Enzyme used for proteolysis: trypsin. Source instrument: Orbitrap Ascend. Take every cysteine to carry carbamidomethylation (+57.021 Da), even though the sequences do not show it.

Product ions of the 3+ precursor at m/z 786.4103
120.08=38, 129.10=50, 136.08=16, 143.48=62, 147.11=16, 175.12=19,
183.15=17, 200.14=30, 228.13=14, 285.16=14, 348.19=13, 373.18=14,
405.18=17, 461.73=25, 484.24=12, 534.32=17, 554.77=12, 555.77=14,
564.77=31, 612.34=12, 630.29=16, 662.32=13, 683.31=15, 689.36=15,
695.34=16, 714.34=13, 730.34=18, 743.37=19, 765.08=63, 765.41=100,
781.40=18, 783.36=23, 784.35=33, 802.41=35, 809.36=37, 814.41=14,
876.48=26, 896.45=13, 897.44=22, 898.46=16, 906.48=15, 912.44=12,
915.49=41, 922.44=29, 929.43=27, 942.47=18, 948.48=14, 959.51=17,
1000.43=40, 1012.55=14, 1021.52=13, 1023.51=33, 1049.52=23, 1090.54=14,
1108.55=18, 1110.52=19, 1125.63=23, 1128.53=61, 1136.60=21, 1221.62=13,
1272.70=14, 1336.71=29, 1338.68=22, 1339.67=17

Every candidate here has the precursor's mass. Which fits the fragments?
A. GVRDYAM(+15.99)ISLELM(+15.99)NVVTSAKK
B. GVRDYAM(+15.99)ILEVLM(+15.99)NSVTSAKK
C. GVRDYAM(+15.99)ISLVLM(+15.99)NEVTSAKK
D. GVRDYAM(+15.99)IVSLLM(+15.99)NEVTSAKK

D, GVRDYAM(+15.99)IVSLLM(+15.99)NEVTSAKK. Matched b and y ions by option: 8 for A, 8 for B, 12 for C and 15 for D.

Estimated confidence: near certain
Annotated peaks: y1 147.11, y5 534.32, y8 876.48, y9 1023.51, y10 1136.60, y12 1336.71, b6 662.32, b7 809.36, b7(2+) 405.18, b8 922.44, b8(2+) 461.73, b9 1021.52, b10 1108.55, b10(2+) 554.77, b11 1221.62, y9-CH4SO 959.51, b10-H2O 1090.54, a2 129.10, precursor-CH4SO(3+) 765.08, immonium Y 136.08, precursor-CH4SO(3+) M+1 765.41